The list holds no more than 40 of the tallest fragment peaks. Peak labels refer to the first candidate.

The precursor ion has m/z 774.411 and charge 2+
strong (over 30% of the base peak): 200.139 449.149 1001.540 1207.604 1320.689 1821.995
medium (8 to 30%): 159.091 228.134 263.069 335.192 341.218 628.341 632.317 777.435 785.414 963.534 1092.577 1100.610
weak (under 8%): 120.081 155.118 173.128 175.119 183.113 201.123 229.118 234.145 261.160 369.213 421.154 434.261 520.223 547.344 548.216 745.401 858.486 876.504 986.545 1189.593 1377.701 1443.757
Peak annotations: 173.128 internal-VT-CO, 183.113 internal-VT-H2O, 200.139 a2+, 201.123 internal-VT, 228.134 b2+, 229.118 internal-LD, 234.145 y2+, 335.192 y3+, 341.218 b3+, 434.261 y4+, 547.344 y5+, 777.435 y7+, 858.486 y8-H2O+, 876.504 y8+, 963.534 y9+, 1092.577 y10+, 1189.593 y11-H2O+, 1207.604 y11+, 1320.689 y12+
Ranking:
1) NLLDESVTEIVTSK (firm)
Modifications: none
Cleavages seen: 10 of 13
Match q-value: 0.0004
Neutral mass: 1546.807 Da
Residues whose order the peaks leave open: N1-L2, T8-E9, S13-K14

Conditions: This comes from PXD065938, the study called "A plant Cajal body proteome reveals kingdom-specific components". The sample was sourced from Nicotiana benthamiana. Sample details: material: leaf nuclear fractions and isolated Cajal bodies; extract: fluorescence-activated sorted nuclei and particles, crosslink reversed; method: label-free, Orbitrap Exploris 480, top20 HCD; pooled peak list. The digesting enzyme was trypsin. The peak lists were processed by MaxQuant, which moves fragments of known charge to their 1+ m/z.